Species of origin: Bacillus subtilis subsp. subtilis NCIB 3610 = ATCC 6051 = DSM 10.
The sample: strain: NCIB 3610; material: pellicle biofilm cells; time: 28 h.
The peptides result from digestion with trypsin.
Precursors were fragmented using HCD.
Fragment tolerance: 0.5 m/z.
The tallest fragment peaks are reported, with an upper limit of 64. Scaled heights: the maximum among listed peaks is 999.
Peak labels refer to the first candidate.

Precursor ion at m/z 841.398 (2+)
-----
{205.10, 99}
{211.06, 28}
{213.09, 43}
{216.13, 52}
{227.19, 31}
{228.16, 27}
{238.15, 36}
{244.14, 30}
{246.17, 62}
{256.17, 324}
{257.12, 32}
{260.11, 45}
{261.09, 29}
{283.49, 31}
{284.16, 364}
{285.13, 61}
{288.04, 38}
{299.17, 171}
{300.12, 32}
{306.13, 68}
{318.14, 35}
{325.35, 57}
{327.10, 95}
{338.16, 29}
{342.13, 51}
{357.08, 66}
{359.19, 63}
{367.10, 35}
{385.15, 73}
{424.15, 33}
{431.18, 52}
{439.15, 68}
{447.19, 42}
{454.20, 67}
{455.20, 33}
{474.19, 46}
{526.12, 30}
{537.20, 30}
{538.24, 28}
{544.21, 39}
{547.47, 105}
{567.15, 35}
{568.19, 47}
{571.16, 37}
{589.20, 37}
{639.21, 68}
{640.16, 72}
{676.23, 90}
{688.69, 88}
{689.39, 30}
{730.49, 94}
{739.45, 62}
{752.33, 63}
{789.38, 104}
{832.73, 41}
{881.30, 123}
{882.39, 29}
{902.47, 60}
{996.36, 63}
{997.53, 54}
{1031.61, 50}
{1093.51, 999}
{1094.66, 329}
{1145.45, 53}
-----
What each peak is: 205.10 [b2]; 288.04 [b3-H2O]; 306.13 [b3]; 338.16 [y2]; 385.15 [b4-H2O]; 439.15 [y3]; 547.47 [y9++]; 568.19 [y4]; 571.16 [b5-H2O]; 589.20 [b5]; 639.21 [y5]; 688.69 [y11++]; 730.49 [y12-H2O++]; 752.33 [y6]; 881.30 [y7]; 882.39 [y7 13C]; 996.36 [y8]; 1093.51 [y9]; 1094.66 [y9 13C]
Candidates, best first:
1) GFTPWPDELAETYR 99%
PTMs: none
Monoisotopic mass: 1680.7784 Da
Bonds covered: 10 of 13
Source protein: 2,3-dihydroxybenzoate-AMP ligase (dhbE, P40871)
Neutral mass: 1680.781 Da